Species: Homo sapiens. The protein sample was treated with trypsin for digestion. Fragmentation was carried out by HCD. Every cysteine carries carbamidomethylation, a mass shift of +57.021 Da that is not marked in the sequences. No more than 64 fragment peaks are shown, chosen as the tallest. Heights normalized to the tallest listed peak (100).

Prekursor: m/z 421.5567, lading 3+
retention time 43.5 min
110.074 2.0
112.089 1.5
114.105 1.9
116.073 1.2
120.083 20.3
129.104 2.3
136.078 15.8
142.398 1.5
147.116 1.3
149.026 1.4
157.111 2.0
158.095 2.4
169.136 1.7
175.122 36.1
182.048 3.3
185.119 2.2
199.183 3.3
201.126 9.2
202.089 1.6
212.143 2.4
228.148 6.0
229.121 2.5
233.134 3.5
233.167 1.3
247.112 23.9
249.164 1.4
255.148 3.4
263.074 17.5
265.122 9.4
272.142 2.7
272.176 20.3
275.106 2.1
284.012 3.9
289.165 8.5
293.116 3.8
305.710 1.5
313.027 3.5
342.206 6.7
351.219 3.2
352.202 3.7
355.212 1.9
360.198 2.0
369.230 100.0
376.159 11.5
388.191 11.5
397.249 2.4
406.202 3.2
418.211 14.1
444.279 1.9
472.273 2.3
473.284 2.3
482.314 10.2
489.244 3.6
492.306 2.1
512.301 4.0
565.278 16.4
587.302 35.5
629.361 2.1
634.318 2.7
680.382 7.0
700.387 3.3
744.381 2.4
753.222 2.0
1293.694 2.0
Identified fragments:
175.122: y1
272.176: y2
369.230: y3
185.119: y3(2+)
482.314: y4
744.381: y6
293.116: b2
406.202: b3
634.318: b5
157.111: y1-H2O
158.095: y1-NH3
255.148: y2-NH3
351.219: y3-H2O
352.202: y3-NH3
680.382: y6-CH4SO
275.106: b2-H2O
388.191: b3-H2O
265.122: a2
201.126: int(LD-CO)
229.121: int(LD)
263.074: int(DM(ox))
342.206: int(LLD)
376.159: int(LDM(ox))
489.244: int(LLDM(ox))
112.089: immonium R-NH3
136.078: immonium Y
Leading candidate: EYLLDM(ox)IPPR
Conf.: 0.99
Formula: C57H91N13O17S
Theoretical neutral mass: 1261.6377 Da
Backbone bonds with an ion: 8 of 9
Measured neutral mass: 1261.648 Da